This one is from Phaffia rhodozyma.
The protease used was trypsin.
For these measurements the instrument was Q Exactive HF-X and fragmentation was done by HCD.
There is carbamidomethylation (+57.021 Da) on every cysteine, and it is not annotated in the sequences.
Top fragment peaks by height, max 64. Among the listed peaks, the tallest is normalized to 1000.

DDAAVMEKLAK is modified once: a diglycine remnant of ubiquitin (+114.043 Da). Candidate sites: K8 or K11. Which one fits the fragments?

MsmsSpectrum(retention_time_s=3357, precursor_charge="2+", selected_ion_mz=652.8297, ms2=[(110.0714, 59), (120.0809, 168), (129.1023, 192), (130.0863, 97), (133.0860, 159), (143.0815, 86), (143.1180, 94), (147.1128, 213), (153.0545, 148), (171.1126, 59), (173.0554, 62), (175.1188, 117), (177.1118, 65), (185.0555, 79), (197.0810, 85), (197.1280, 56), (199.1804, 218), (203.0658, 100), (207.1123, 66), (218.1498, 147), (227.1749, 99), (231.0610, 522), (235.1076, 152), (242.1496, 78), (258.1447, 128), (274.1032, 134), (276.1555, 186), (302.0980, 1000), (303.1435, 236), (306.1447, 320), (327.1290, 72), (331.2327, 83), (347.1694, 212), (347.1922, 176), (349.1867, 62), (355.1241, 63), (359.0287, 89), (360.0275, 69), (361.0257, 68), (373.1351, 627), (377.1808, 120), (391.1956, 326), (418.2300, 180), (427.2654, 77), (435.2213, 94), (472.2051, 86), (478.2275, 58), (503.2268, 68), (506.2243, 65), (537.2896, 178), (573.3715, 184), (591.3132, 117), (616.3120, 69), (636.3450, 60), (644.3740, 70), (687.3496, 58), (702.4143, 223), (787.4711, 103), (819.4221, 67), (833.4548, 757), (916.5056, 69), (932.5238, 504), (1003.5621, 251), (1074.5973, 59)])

With the modification at K8, the peptide reads DDAAVMEK(gg)LAK. What is seen for y1 at 147.1128, y2 at 218.1498 and y3 at 331.2327 fits K8 and does not fit K11.

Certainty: 99%
Marked peaks: 147.1128 [y1 +K]; 218.1498 [y2 +A]; 331.2327 [y3 +L]; 573.3715 [y4 +K(gg)]; 702.4143 [y5 +E]; 833.4548 [y6 +M]; 932.5238 [y7 +V]; 1003.5621 [y8 +A]; 1074.5973 [y9 +A]; 231.0610 [b2 +DD]; 302.0980 [b3 +A]; 373.1351 [b4 +A]; 472.2051 [b5 +V]; 129.1023 [y1-H2O]; 130.0863 [y1-NH3]; 355.1241 [b4-H2O]; 203.0658 [a2]; 274.1032 [a3]; 143.0815 [int AA]; 143.1180 [int AV-CO]; 171.1126 [int AV]; 242.1496 [int AAV]; 427.2654 [int K(gg)LA]; 503.2268 [int MEK(gg)]; 616.3120 [int MEK(gg)L]